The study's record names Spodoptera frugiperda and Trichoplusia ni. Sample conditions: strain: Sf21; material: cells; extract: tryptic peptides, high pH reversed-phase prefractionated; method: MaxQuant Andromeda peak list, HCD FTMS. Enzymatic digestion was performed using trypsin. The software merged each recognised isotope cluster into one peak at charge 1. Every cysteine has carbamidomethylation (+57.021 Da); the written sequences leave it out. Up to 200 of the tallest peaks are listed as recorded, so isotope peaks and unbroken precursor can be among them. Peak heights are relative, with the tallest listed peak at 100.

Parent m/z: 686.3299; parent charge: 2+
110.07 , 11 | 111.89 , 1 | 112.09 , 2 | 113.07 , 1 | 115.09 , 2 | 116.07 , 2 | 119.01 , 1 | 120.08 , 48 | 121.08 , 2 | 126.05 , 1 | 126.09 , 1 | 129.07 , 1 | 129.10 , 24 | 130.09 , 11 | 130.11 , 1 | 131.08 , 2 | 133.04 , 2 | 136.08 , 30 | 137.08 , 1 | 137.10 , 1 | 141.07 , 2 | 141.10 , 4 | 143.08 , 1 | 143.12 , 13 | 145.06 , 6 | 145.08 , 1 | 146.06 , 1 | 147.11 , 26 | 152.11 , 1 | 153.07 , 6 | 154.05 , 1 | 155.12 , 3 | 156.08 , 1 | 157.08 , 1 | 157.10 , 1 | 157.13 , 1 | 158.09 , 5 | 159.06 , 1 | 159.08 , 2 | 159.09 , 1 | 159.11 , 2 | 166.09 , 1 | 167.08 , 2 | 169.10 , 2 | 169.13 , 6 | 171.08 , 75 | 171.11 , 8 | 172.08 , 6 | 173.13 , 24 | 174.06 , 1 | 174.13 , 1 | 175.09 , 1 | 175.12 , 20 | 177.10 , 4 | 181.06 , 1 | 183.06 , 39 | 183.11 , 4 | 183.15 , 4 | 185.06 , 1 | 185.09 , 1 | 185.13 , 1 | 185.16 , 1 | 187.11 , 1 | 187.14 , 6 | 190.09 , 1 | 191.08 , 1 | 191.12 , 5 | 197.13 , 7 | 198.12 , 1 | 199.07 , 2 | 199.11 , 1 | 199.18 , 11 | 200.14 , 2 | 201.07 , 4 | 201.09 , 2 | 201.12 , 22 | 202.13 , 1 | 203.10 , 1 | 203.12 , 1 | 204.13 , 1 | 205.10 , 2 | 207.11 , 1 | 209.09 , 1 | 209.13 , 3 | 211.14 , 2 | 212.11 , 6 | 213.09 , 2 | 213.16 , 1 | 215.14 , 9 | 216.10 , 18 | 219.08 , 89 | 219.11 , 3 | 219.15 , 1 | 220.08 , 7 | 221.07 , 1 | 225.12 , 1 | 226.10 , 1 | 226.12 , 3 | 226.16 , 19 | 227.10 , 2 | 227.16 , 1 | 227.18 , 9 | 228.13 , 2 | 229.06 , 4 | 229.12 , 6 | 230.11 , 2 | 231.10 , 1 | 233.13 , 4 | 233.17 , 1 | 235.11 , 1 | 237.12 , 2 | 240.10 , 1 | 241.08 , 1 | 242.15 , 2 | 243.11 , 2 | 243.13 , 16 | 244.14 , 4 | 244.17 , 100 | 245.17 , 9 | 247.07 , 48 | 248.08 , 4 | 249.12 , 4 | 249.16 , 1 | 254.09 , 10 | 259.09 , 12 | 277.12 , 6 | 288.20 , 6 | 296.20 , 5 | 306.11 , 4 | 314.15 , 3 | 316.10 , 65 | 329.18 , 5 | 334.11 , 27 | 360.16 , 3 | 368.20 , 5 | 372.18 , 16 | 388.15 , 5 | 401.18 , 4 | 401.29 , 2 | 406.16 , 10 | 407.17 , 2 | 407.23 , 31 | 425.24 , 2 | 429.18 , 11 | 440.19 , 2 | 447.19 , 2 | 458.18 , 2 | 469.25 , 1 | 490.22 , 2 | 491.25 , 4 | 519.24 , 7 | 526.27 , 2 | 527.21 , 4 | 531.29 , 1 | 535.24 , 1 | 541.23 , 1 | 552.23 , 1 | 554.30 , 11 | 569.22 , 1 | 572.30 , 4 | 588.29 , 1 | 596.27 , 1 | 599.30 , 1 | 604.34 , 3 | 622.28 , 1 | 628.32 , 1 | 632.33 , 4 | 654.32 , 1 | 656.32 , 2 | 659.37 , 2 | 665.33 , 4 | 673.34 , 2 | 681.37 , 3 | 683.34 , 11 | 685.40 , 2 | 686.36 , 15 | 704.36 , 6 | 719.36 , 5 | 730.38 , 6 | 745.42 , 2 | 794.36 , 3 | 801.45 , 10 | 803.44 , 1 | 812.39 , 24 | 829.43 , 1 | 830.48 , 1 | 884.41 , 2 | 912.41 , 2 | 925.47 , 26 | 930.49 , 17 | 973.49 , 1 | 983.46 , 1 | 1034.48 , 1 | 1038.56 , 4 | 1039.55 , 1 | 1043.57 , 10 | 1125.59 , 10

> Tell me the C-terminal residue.
K = lysine.

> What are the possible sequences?
DMSLLEEFYPK, secure

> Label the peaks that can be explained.
120.08 immonium F, 121.08 immonium F iso1, 129.10 y1-H2O+, 130.09 y1-NH3+, 130.11 y1-H2O+ iso1, 136.08 immonium Y, 137.08 immonium Y iso1, 147.11 y1+, 173.13 internal SL-CO, 174.13 internal SL-CO iso1, 183.11 internal SL-H2O, 199.18 internal LL-CO, 201.12 internal SL, 202.13 internal SL iso1, 215.14 internal LE-CO, 219.08 a2+, 220.08 a2+ iso1, 225.12 internal LE-H2O, 226.16 y2-H2O+, 227.16 y2-H2O+ iso1, 227.18 internal LL, 229.06 b2-H2O+, 231.10 internal EE-CO, 241.08 internal EE-H2O, 243.13 internal LE, 244.14 internal LE iso1, 244.17 y2+, 245.17 y2+ iso1, 247.07 b2+, 248.08 b2+ iso1, 249.12 internal EF-CO, 259.09 internal EE, 277.12 internal EF, 306.11 a3+, 316.10 b3-H2O+, 334.11 b3+, 372.18 internal LEE, 388.15 internal EEF-H2O, 406.16 internal EEF, 407.23 y3+, 429.18 b4-H2O+, 447.19 b4+, 519.24 internal LEEF, 554.30 y4+, 569.22 internal EEFY, 665.33 y5-H2O+, 683.34 y5+, 812.39 y6+, 925.47 y7+, 1038.56 y8+, 1125.59 y9+

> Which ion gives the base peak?
Peak at m/z 244.17, assigned y2+: the last 2 residues (PK), charge 1+.